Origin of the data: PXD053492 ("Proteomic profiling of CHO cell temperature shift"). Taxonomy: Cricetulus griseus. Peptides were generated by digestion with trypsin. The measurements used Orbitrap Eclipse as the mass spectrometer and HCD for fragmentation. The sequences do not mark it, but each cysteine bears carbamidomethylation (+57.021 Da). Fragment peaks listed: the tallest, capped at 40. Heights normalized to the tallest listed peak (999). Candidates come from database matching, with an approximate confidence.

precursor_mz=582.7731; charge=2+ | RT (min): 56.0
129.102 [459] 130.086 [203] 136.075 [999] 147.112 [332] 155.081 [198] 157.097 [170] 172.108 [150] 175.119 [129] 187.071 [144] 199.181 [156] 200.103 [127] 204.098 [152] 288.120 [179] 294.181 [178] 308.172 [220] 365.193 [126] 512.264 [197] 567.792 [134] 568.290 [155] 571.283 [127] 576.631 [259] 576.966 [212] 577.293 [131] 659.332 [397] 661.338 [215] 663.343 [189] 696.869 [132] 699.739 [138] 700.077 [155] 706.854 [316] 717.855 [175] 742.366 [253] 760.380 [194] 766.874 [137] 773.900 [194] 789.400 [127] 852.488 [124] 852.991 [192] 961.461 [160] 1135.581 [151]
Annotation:
187.071,y(2)-NH3
204.098,y(2)
308.172,b(3)
365.193,b(4)
512.264,b(5)
659.332,b(6)
742.366,b(7)-H2O
760.380,b(7)
961.461,b(9)
Rank 1: AVHGFFTSNNA, almost certain, 99%
Mods: none; Calculated monoisotopic mass: 1163.5360 Da; Mass error: -3.7 ppm; Observed mass: 1163.532 Da; Order taken from the database: A1-H3, S8-N9, N10-A11